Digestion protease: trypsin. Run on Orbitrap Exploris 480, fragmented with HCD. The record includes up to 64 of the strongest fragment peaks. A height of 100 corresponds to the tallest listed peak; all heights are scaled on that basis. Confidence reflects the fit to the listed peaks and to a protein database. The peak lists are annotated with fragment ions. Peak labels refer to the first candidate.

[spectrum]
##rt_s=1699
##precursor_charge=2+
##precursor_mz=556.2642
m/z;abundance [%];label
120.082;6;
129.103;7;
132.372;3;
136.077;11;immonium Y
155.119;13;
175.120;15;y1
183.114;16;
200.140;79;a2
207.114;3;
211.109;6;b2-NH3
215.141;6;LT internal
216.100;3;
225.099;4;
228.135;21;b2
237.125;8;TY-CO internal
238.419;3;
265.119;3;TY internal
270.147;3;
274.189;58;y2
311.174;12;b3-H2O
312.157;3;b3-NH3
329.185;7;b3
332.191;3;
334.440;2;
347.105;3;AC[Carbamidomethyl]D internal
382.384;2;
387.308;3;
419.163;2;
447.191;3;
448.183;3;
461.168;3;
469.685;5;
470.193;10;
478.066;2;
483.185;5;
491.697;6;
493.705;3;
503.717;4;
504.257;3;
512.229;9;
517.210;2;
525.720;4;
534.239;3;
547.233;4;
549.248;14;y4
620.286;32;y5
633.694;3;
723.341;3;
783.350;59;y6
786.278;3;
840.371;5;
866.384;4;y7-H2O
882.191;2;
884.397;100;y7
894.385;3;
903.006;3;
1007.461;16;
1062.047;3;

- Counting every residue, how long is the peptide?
  9 residues in total.

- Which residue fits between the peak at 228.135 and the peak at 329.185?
  The interval measures 101.050 and matches threonine (T), residue mass 101.048.

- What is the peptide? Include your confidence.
  * NLTYAC[Carbamidomethyl]DVR 0.99

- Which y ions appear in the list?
  y1, y2, y4, y5, y6 and y7.

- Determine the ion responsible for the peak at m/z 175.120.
  The peak at m/z 175.120 is assigned to y1, which represents the last residue (R), charge 1+.